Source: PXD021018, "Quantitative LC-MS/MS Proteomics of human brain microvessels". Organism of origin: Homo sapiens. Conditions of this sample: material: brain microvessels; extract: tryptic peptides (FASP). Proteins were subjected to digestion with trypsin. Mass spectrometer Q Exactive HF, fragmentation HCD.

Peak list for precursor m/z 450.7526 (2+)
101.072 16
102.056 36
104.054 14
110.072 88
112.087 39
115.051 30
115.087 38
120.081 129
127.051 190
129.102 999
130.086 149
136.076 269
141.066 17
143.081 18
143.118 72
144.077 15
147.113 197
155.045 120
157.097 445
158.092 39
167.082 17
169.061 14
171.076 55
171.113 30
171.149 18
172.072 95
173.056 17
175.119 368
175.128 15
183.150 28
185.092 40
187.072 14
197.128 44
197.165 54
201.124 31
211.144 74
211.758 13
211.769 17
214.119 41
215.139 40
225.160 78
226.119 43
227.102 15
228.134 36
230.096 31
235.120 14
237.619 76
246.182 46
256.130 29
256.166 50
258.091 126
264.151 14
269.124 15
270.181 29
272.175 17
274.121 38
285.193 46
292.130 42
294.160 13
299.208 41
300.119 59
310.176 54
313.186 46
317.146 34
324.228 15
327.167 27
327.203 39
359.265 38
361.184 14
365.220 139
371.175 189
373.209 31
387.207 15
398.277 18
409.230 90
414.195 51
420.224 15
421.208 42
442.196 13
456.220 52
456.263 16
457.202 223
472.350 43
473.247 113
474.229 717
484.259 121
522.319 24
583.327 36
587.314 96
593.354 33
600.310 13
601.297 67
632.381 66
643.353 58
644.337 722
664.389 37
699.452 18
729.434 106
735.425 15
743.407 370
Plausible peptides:
1) GNPC[+57.0215]ILVK: 90%
Modified residues: carbamidomethylation on C4
Calculated mass: 899.4899 Da
Mass error: +0.9 ppm
Intensity explained: 24%
Observed mass: 899.491 Da
Termini: one end was not made by the enzyme
Residues whose order the peaks leave open: G1-N2
Peak assignments: 129.102 = y1-H2O; 130.086 = y1-NH3; 144.077 = a2; 147.113 = y1; 155.045 = b2-NH3; 172.072 = b2; 246.182 = y2; 269.124 = b3; 359.265 = y3; 365.220 = y6^2; 472.350 = y4; 632.381 = y5; 729.434 = y6